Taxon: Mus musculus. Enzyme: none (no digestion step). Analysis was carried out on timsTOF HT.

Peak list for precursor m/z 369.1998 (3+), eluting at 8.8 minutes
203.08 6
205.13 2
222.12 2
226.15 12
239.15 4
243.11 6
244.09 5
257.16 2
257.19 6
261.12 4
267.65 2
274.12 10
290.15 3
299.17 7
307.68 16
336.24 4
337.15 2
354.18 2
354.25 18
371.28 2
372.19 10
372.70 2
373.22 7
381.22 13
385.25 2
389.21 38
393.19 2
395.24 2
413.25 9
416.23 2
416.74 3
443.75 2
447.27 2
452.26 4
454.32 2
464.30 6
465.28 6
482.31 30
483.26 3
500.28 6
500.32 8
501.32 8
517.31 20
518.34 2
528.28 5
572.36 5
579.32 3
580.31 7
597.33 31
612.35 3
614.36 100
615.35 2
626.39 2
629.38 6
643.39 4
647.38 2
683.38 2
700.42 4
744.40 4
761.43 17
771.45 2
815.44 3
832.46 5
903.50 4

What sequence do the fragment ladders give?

Precursor at m/z 369.1998 and 3+, hence neutral mass 1104.578 Da.

y series, C-terminal end first, starting from the mass of water plus a proton (19.018):
y2 261.12: +242.10 = possibly N + Q (order not shown)
y3 389.21: +128.09 = K
y4 517.31: +128.10 = K
y5 614.36: +97.05 = P
y6 761.43: +147.07 = F
y7 832.46: +71.03 = A
y8 903.50: +71.04 = A
Remaining mass between the last y ion and MH+: 202.08 = possibly A + M, or C + V, or T + T (order not shown)

b series, N-terminal end first, starting from the mass of a proton (1.007):
b2 203.08: +202.07 = possibly A + M, or C + V, or D + S (order not shown)
b3 274.12: +71.04 = A

So far the sequence reads [202.07 Da]AAFPKK[242.10 Da], with masses in place of the unread parts.

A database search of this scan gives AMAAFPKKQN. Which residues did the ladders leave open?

- AM: calculated 202.078, observed 202.07
- QN: calculated 242.102, observed 242.10
Peptide mass: 1104.575 Da (calculated).

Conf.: confident
Fragment matches: 614.36 y5; 389.21 y3; 597.33 y5-NH3; 482.31 internal-PKKQ; 517.31 y4; 354.25 internal-PKK; 761.43 y6; 307.68 y5++; 381.22 y6++; 226.15 internal-PK; 372.19 y3-NH3; 274.12 b3; 501.32 internal-FPKK; 373.22 internal-FPK; 299.17 y5-NH3++; 257.19 internal-KK; 203.08 b2; 500.28 y4-NH3; 243.11 y2-H2O; 244.09 y2-NH3; 832.46 y7; 452.26 y8++; 261.12 y2; 744.40 y6-NH3; 903.50 y8; 416.74 y7++; 290.15 internal-AAF; 815.44 y7-NH3; 372.70 y6-NH3++; 443.75 y8-NH3++; 385.25 internal-KKQ; 257.16 internal-KQ